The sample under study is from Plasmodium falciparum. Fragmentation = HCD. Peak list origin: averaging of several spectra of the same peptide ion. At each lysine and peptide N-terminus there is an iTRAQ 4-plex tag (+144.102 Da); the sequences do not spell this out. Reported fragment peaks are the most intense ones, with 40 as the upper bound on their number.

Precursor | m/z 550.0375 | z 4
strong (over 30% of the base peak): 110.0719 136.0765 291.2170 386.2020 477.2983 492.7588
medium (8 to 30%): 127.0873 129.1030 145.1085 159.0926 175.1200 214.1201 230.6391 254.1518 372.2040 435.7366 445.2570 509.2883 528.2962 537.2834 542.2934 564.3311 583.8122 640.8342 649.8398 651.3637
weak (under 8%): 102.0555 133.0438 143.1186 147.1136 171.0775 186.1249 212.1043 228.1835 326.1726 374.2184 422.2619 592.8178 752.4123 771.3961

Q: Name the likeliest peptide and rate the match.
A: TAGYPHVNVTNFTSSWK
Conf.: high
Other possibilities: n/a

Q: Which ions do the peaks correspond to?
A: 291.2170 [y_1]; 492.7588 [b_8 2+]; 386.2020 [b_6 2+]; 110.0719 [immonium H]; 477.2983 [y_2]; 136.0765 [immonium Y]; 651.3637 [y_4]; 537.2834 [b_4]; 159.0926 [immonium W]; 542.2934 [b_9 2+]; 145.1085 [cleaved tag]; 583.8122 [b_10-H2O 2+]; 564.3311 [y_3]; 649.8398 [b_11 2+]; 435.7366 [b_7 2+]; 214.1201 [VN internal]; 640.8342 [b_11-H2O 2+]; 230.6391 [y_2-NH3 2+]; 509.2883 [a_4]; 374.2184 [b_3]; 186.1249 [VN-CO internal]; 771.3961 [b_6]; 592.8178 [b_10 2+]; 752.4123 [y_5]

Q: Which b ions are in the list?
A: b3, b4, b6, b7, b8, b9, b10 and b11.

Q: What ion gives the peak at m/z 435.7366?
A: That peak, m/z 435.7366, is b_7 2+: the first 7 residues (TAGYPHV), charge 2+.

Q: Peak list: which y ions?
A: y1, y2, y3, y4 and y5.